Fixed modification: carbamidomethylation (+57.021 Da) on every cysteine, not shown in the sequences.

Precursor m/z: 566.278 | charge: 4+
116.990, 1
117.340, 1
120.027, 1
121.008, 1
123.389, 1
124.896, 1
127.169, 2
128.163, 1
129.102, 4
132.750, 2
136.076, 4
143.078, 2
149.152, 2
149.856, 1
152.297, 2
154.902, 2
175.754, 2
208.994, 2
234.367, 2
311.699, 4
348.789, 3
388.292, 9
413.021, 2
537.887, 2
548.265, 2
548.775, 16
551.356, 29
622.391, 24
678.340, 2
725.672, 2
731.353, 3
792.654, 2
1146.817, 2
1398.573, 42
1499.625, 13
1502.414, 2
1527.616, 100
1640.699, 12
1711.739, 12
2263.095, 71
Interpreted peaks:
388.29  y3 +LKK
551.36  y4 +Y
622.39  y5 +A
311.70  y5++
731.35  y12++
1398.57  b12
1527.62  b13 +E
1640.70  b14 +L
1711.74  b15 +A
129.10  y1-H2O
1499.63  a13
136.08  immonium Y
Leading candidate: ADLEMQIESLTEELAYLKK + a calcium ion in place of two protons (+37.947 Da) (site open), 40%
Observed mass: 2261.083 Da

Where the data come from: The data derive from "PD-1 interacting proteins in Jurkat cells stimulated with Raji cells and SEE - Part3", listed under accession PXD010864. The material is from Homo sapiens. Conditions of this sample: strain: Jurkat T cells with Raji B cells; material: cell lysate; extract: Strep-Tactin affinity purification of PD-1 complexes. Digest: trypsin. Acquisition was done on Orbitrap Fusion Lumos. Fragments with a clear isotope pattern were recalculated as singly charged ions.